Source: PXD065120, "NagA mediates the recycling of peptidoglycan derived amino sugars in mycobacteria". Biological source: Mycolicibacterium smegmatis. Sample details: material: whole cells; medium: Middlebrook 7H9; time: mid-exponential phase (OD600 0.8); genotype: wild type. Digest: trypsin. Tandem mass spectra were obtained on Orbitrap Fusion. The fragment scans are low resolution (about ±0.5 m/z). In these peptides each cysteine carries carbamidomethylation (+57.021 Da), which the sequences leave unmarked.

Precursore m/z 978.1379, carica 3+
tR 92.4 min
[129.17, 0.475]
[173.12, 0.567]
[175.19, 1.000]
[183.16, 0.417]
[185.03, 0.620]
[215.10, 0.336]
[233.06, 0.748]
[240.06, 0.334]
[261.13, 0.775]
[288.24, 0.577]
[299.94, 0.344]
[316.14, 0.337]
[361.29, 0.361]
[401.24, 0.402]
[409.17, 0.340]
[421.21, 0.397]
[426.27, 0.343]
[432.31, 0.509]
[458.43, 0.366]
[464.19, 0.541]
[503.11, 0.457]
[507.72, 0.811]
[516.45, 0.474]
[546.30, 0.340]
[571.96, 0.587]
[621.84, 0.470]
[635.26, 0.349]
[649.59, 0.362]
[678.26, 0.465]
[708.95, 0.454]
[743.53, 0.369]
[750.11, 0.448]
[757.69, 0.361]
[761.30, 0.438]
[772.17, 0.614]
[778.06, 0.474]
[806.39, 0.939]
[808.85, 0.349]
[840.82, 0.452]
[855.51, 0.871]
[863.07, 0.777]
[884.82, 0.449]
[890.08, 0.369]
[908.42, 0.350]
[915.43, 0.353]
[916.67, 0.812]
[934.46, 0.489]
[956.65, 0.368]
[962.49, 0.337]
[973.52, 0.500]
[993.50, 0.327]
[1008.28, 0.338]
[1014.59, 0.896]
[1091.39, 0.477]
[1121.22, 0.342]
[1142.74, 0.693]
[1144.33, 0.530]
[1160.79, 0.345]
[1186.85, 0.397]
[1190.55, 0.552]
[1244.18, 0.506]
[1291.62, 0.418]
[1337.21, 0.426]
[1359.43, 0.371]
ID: HIDHPSEVVQVGDEVTVEVLDVDMDR
P(correct): 0.99
PTMs: none
Molecular formula: C124H198N34O46S
Theoretical neutral mass: 2931.3920 Da
Error: -0.0 ppm
Intensity explained: 25%
Backbone bonds with an ion: 13 of 25
Peak identities: y1 at 175.19 | y3 at 421.21 | y5 at 635.26 | y6 at 750.11 | y8 at 962.49 | y9 at 1091.39 | y10 at 1190.55 | y11 at 1291.62 | b4 at 503.11 | b8 at 915.43 | b8++ at 458.43 | b9 at 1014.59 | b10 at 1142.74 | b10++ at 571.96 | b14++ at 772.17